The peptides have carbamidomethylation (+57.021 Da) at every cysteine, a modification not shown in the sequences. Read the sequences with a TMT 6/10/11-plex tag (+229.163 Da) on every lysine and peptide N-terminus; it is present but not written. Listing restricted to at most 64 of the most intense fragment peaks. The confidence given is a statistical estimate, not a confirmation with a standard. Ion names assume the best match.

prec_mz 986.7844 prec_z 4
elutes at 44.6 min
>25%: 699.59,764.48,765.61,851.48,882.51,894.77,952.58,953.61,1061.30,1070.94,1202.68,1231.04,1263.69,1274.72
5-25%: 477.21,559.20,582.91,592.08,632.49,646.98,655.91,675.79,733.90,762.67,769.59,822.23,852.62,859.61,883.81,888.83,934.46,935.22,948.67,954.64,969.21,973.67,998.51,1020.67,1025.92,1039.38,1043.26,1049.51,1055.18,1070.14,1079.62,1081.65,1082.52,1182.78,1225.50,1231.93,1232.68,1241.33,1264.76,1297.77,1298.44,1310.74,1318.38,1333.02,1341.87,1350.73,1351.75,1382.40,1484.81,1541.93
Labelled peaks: y7+ at 764.48, y8+ at 851.48, y9+ at 952.58, y12+ at 1263.69, y12++ at 632.49, y13+ at 1350.73, y17++ at 894.77, y20++ at 1039.38, y24++ at 1231.04, b5+ at 769.59, b6+ at 882.51, b7+ at 953.61, b8+ at 1081.65, b10+ at 1310.74, b11++ at 699.59, b12+ at 1484.81, b13+ at 1541.93, b22++ at 1241.33, b23++ at 1297.77, b19-H2O++ at 1070.14, b9+ or b21-H2O++ at 1182.78, y7+ M+1 at 765.61, y8+ M+1 at 852.62, b7+ M+1 at 954.64, y12+ M+1 at 1264.76, y13+ M+1 at 1351.75
Assignment: EVTPILAQTQSSGPQTSTTPQVLSPTITSPPNALPR
Match probability: 90%
Calculated mass: 3943.1105 Da | Bonds covered: 16 of 35 | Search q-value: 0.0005 | Species: Homo sapiens | Observed mass: 3943.108 Da | Order not fixed by the main ion series: E1-I5, T9-Q10, P14-T16, S17-T19, P20-V22, P25-I27, P30-R36

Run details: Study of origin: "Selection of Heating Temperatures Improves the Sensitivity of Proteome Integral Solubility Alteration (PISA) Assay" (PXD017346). The sample derives from Homo sapiens. Sample details: material: cell line lysate. Digest: trypsin. Data were collected with CID fragmentation on Orbitrap Fusion. MS2 resolution: low (0.5 m/z tolerance).